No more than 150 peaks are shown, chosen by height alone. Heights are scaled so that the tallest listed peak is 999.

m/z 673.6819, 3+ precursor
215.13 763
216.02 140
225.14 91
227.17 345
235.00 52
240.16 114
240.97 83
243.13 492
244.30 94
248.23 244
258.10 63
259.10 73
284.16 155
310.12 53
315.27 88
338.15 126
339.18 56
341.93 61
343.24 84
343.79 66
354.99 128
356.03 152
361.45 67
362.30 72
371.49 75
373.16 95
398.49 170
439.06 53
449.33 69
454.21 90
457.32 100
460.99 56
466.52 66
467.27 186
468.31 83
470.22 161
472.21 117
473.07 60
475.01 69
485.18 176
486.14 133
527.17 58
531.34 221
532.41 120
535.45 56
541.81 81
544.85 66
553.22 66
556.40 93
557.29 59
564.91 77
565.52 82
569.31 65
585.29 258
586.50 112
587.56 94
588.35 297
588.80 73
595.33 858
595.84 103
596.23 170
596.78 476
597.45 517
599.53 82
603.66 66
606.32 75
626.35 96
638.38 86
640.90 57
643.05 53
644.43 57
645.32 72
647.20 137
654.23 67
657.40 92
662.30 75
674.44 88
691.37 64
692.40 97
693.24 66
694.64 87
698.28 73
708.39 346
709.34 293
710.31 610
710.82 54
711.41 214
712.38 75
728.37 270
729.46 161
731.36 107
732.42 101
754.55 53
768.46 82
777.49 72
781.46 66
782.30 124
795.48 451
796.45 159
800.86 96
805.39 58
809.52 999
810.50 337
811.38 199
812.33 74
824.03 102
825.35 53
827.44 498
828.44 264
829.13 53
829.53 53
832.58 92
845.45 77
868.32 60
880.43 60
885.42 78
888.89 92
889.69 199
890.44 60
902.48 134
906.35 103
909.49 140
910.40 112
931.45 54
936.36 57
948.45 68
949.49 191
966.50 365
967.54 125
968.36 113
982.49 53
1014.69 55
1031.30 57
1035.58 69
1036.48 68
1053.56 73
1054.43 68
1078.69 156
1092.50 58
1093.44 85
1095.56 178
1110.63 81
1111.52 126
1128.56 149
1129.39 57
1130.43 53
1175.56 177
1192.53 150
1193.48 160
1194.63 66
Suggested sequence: ELLEKDVPEGNSLSM[+15.9949]ITK
Reliability: confident
Formula: C86H147N21O32S; Monoisotopic mass: 2018.0242 Da; Explained intensity: 42%; Bond coverage: 12 of 17; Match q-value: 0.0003
Identified fragments:
y(2) 248.23
y(5) 595.33
y(6) 708.39
y(7) 795.48
y(8) 909.49
y(9) 966.50
y(10) 1095.56
y(11) 1192.53
y(11)²⁺ 596.78
y(15)²⁺ 832.58
y(16)²⁺ 888.89
b(2) 243.13
b(4) 485.18
b(6) 728.37
b(7) 827.44
b(9) 1053.56
b(10) 1110.63
y(3)-H2O 343.24
y(6)-NH3 691.37
b(2)-H2O 225.14
b(4)-H2O 467.27
b(6)-H2O 710.31
b(7)-H2O 809.52
b(9)-H2O 1035.58
a(2) 215.13
b(6) isotope 729.46
y(7) isotope 796.45
b(7)-H2O isotope 810.50
b(7) isotope 828.44
y(9) isotope 967.54

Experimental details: This sample is of Arabidopsis thaliana origin. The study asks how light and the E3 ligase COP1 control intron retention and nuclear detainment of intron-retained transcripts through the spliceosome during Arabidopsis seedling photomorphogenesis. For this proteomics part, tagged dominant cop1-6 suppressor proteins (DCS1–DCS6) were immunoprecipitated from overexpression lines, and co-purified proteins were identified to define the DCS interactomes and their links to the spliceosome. Recorded for this sample: genotype: DCS6 overexpression (YFP tag); treatment: immunoprecipitation bait DCS6 (YFP tag). Proteolytic enzyme: trypsin. Acquisition: HCD on Orbitrap Fusion. Fragment tolerance: 0.5 m/z.